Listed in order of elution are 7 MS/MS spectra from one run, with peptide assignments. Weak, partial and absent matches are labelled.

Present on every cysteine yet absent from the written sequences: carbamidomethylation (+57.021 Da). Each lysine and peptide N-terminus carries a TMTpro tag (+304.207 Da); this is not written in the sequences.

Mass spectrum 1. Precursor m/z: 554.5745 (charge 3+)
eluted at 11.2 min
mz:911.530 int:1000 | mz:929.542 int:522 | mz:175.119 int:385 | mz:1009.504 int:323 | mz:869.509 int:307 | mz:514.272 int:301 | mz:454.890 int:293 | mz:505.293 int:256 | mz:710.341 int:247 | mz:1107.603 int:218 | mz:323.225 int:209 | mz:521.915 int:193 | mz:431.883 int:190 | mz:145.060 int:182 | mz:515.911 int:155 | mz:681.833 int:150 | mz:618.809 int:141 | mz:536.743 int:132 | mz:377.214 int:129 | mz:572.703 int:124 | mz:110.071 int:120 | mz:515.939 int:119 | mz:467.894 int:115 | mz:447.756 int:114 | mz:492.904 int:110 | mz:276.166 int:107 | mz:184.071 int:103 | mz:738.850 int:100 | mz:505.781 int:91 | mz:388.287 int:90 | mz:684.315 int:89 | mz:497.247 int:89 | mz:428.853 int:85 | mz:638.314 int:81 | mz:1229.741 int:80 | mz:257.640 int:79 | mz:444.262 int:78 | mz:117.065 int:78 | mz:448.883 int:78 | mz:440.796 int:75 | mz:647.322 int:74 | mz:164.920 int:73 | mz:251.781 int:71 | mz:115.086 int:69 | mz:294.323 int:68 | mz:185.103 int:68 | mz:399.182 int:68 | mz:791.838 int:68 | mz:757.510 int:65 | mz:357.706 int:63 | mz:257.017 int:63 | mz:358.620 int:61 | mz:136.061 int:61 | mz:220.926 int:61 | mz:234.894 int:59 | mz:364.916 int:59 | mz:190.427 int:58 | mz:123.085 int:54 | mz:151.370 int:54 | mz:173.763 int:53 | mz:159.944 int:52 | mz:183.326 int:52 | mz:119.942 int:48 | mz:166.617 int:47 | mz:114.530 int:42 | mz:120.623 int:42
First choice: SGGS[Phospho]GSESDHTTR (prob. 15%); alternatively S[Phospho]GGSGSESDHTTR (prob. 15%); alternatively SGGSGSES[Phospho]DHTTR (prob. 15%); alternatively SGGSGS[Phospho]ESDHTTR (prob. 10%); alternatively something unlisted (prob. 45%)
The site of the modification is ambiguous.
Ion assignments under the best match:
mz,ion
175.12,y1
276.17,y2
377.21,y3
514.27,y4
257.64,y4²⁺
497.25,y4-NH3
521.92,prec-H3PO4³⁺
110.07,imm(H)

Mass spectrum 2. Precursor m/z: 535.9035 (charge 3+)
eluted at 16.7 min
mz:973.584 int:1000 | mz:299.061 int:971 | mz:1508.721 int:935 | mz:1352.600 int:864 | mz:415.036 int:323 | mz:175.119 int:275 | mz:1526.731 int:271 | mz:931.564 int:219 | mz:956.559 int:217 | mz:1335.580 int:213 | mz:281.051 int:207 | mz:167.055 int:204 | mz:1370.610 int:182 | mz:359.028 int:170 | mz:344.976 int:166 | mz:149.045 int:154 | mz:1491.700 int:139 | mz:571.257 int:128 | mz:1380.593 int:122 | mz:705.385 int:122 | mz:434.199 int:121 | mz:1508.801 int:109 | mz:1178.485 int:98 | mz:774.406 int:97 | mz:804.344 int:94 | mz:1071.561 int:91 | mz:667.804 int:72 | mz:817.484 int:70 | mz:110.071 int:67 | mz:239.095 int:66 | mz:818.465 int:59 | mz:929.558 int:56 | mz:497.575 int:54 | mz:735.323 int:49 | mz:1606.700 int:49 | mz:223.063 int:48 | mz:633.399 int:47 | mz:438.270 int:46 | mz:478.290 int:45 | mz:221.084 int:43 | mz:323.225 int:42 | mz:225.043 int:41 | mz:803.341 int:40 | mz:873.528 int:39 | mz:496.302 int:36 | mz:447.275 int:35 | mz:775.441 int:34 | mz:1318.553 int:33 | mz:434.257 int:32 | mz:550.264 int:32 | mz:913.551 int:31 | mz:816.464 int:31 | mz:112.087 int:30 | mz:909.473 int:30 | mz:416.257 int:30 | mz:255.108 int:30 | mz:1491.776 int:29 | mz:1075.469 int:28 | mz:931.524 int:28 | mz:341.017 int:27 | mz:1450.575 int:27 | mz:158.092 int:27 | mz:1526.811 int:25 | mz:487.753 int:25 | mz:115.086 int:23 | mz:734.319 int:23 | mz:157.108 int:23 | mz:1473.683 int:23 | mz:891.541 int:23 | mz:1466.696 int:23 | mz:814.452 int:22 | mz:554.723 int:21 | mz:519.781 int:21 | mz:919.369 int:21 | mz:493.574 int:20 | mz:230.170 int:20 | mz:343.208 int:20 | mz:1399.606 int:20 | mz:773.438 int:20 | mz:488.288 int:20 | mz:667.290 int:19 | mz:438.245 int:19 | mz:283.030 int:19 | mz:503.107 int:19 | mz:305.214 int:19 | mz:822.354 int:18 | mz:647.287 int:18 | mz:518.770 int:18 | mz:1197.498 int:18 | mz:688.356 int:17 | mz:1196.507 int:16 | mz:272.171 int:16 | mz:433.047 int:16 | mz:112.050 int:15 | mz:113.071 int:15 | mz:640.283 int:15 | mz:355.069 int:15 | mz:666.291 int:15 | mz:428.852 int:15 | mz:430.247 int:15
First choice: ERDS[Phospho]YHGSDR (prob. 70%); alternatively ERDSY[Phospho]HGSDR (prob. 10%); alternatively something unlisted (prob. 20%)
The site of the modification is ambiguous.
Ion assignments under the best match:
mz,ion
175.12,y1
434.20,y4
571.26,y5
734.32,y6
434.26,b1
705.39,b3
157.11,y1-H2O
158.09,y1-NH3
803.34,y7-H3PO4
688.36,b3-NH3
774.41,b4-H3PO4
110.07,imm(H)
112.09,imm(R-NH3)
305.21,cleaved tag

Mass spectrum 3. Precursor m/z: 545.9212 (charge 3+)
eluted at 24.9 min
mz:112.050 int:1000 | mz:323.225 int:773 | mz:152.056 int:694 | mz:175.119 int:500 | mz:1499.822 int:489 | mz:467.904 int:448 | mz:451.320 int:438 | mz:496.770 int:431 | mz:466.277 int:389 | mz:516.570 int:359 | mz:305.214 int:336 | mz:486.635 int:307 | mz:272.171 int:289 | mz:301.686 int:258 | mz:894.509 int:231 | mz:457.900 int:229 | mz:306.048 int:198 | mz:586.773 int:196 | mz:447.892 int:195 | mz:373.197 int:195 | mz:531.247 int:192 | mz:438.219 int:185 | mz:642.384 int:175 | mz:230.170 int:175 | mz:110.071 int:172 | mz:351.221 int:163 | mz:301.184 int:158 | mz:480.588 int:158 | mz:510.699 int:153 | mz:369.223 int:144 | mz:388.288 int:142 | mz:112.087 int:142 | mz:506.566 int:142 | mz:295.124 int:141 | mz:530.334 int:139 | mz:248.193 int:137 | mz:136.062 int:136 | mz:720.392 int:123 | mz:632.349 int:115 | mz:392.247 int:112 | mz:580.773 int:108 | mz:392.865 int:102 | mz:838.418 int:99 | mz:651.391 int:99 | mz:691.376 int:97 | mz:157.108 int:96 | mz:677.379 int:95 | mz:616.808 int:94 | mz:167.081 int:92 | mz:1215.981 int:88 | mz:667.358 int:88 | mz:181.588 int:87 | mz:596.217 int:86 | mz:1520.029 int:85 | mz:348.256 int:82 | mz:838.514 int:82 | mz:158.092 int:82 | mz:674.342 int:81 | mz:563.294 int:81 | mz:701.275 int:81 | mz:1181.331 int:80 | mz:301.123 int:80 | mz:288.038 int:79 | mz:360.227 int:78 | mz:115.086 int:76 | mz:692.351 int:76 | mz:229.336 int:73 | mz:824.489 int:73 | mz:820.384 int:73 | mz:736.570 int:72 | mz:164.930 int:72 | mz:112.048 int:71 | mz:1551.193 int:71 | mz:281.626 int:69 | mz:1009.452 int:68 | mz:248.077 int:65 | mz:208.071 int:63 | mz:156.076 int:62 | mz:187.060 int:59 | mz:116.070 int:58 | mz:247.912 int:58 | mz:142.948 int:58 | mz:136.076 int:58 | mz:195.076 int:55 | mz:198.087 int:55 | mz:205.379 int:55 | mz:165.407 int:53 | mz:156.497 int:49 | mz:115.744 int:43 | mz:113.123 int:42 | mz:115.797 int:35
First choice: unassigned

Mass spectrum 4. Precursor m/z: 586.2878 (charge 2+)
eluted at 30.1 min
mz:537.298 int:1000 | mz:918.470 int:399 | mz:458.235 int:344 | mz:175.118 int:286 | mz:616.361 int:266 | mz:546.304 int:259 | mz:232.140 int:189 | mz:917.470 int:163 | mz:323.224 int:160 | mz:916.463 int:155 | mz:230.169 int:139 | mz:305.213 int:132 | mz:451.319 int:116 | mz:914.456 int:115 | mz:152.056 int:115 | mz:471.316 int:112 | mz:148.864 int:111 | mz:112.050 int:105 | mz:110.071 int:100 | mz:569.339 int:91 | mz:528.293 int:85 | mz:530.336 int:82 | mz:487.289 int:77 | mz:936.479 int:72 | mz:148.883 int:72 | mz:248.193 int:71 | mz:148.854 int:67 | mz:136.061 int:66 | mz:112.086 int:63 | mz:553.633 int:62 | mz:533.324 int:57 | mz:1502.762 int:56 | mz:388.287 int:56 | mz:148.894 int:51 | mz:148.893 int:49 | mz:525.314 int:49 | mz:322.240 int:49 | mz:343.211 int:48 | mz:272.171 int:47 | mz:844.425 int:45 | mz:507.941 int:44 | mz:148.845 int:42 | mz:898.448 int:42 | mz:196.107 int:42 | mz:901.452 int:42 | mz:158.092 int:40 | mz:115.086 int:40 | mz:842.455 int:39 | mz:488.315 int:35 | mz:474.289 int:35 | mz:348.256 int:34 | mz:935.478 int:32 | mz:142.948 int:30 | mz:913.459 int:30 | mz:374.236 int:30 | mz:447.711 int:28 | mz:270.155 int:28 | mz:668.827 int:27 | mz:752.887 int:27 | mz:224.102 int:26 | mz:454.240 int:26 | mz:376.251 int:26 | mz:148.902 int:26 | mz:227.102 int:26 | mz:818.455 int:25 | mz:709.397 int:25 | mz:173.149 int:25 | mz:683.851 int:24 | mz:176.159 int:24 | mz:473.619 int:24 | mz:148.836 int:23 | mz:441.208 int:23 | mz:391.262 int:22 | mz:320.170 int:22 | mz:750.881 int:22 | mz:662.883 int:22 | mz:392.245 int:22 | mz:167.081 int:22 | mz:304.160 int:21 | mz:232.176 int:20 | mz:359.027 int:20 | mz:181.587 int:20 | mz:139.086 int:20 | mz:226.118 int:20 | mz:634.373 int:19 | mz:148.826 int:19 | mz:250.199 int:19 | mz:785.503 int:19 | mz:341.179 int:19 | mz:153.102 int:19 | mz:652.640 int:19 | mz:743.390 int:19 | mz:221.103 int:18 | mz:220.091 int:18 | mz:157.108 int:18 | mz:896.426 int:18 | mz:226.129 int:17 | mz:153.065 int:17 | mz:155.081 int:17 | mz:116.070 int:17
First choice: unassigned

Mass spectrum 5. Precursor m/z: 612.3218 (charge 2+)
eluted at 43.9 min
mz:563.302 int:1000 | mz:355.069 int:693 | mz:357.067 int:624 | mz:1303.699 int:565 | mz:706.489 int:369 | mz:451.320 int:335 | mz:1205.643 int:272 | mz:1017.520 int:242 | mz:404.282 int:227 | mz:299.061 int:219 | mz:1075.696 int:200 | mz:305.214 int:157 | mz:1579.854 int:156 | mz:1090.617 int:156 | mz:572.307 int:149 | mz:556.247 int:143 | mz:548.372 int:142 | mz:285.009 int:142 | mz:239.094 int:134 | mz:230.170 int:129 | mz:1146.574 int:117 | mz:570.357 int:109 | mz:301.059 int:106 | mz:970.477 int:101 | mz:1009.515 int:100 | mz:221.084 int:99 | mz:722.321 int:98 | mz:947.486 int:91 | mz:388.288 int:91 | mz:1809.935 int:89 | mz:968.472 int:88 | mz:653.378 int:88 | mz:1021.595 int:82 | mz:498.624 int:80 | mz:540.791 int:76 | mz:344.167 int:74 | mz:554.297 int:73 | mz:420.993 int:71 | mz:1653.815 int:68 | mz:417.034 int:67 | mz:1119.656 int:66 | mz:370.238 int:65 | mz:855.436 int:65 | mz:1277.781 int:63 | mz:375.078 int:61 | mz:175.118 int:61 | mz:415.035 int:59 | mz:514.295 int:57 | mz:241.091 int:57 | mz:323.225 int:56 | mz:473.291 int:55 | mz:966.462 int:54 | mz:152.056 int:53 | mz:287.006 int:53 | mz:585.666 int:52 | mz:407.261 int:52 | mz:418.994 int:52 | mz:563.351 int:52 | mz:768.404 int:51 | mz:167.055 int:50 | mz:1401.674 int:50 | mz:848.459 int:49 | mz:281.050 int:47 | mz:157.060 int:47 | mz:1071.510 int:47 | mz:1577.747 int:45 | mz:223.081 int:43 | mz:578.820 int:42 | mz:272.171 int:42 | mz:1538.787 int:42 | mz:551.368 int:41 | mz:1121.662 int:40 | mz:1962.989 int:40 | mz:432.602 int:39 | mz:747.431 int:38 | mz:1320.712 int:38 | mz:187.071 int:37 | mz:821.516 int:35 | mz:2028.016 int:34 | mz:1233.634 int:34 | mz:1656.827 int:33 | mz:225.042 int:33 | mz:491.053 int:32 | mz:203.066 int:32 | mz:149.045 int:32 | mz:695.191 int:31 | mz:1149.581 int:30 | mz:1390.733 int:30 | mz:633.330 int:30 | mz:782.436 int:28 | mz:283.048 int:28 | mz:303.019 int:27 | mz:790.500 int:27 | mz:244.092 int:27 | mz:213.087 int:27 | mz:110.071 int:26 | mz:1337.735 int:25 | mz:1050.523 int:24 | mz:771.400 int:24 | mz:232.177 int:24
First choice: no reliable match

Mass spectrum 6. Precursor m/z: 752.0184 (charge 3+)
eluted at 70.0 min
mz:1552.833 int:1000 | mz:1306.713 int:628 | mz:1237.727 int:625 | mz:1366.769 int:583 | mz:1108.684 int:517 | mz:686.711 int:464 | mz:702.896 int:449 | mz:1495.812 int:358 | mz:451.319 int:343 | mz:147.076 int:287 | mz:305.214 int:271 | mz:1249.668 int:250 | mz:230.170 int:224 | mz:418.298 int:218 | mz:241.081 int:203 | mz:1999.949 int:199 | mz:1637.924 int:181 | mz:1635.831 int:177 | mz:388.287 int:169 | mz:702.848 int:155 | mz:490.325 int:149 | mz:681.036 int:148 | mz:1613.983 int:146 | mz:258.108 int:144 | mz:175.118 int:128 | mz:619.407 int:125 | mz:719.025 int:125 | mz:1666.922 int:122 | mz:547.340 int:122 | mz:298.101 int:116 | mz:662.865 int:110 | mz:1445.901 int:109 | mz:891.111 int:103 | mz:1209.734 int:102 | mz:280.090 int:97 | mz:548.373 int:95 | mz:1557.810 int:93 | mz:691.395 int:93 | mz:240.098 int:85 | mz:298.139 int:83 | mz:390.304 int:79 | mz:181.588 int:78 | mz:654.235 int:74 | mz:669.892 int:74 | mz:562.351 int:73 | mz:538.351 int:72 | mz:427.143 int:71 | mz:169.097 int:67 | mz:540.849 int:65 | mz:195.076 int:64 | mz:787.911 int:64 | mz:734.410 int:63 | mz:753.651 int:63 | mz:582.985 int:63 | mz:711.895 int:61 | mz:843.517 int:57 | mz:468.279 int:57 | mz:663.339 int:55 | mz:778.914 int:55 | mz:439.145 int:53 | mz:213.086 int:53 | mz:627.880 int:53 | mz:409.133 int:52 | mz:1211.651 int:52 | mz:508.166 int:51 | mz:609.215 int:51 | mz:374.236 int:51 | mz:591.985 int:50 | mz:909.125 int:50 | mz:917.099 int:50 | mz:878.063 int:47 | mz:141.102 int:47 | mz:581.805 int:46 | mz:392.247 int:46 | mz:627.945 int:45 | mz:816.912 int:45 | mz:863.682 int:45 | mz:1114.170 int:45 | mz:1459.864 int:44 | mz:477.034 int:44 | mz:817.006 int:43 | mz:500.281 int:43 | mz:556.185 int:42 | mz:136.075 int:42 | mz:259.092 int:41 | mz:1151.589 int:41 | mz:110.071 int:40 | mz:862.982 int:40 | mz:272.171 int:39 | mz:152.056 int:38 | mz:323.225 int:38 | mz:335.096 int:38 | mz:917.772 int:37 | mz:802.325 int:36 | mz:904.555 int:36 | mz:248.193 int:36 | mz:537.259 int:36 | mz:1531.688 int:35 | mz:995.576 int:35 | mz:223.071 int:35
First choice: not identified

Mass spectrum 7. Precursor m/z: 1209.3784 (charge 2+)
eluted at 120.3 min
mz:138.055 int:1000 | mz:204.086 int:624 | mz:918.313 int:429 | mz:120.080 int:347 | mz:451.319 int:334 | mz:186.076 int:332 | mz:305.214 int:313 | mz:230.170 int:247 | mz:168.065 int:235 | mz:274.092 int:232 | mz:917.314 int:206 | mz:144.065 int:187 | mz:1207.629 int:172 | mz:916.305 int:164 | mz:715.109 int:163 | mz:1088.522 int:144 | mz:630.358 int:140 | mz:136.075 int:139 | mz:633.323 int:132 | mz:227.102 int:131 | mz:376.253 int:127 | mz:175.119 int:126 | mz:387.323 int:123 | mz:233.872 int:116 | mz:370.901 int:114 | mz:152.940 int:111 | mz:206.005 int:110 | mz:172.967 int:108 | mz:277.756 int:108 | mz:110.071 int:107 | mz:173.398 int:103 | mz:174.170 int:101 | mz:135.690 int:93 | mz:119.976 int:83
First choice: unknown

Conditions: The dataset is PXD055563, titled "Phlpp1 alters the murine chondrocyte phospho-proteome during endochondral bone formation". organism=Mus musculus. The sample: material: chondrocytes; extract: phosphopeptide enriched (Fe-NTA); fraction: 11. Protein digestion was performed with trypsin. Spectrometer: Orbitrap Fusion Lumos.